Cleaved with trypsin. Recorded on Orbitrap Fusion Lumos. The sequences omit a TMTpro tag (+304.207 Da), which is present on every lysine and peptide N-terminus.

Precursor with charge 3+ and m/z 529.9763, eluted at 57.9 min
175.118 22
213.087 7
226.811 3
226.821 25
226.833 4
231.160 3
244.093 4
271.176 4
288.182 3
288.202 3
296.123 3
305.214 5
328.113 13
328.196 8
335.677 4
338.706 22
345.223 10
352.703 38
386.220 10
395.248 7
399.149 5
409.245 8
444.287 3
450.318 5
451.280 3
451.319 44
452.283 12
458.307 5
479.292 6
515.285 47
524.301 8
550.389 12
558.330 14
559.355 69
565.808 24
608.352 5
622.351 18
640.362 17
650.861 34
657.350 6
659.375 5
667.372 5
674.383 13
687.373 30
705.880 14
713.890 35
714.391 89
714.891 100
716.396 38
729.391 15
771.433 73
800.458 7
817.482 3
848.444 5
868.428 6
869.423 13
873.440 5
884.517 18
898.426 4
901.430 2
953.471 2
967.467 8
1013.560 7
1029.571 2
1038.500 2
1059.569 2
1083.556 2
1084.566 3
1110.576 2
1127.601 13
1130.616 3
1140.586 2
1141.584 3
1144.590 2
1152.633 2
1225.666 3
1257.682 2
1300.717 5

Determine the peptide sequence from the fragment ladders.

A precursor at m/z 529.9763 with charge 3+ means a neutral mass of 1586.907 Da.

For the y series, read from the C-terminus and start from water plus a proton (19.018):
y1 175.118: +156.100 = R
y2 288.202: +113.084 = L/I
y3 345.223: +57.021 = G
y4 458.307: +113.084 = L/I
y5 559.355: +101.048 = T
y6 674.383: +115.028 = D
y7 771.433: +97.050 = P
y8 884.517: +113.084 = L/I
y9 1013.560: +129.043 = E
y10 1127.601: +114.041 = N
From the final y ion to the whole peptide (MH+): 460.31 = R with the terminal +304.21

b ions, from the N-terminus, starting at a proton (1.007):
b? 817.482: +816.475 = an unresolved gap
b? 1029.571: +212.089 = a gap (could be D + P, in either order)
b? 1130.616: +101.045 = T
b? 1300.717: +170.101 = a gap (could be A + V, or G + L/I, in either order)
Interval from the last b ion to the full peptide (MH+ less H2O): 269.19 = a gap (could be L/I + R, in either order)

matched_peptide = RNELPDTLGLR; calculated_mass = 1586.906 Da. The ladders do not distinguish L from I.

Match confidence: 99%
Peak assignments:
175.118,y1
288.202,y2
345.223,y3
458.307,y4
559.355,y5
674.383,y6
771.433,y7
386.220,y7++
884.517,y8
1013.560,y9
1127.601,y10
231.160,b1++
288.182,b2++
352.703,b3++
817.482,b4
409.245,b4++
1029.571,b6
515.285,b6++
1130.616,b7
565.808,b7++
622.351,b8++
1300.717,b9
650.861,b9++
271.176,y2-NH3
328.196,y3-NH3
657.350,y6-NH3
1110.576,y10-NH3
558.330,b2-NH3
687.373,b3-NH3
800.458,b4-NH3
524.301,prec-NH3+++
213.087,int PD
244.093,int NE
305.214,tag ion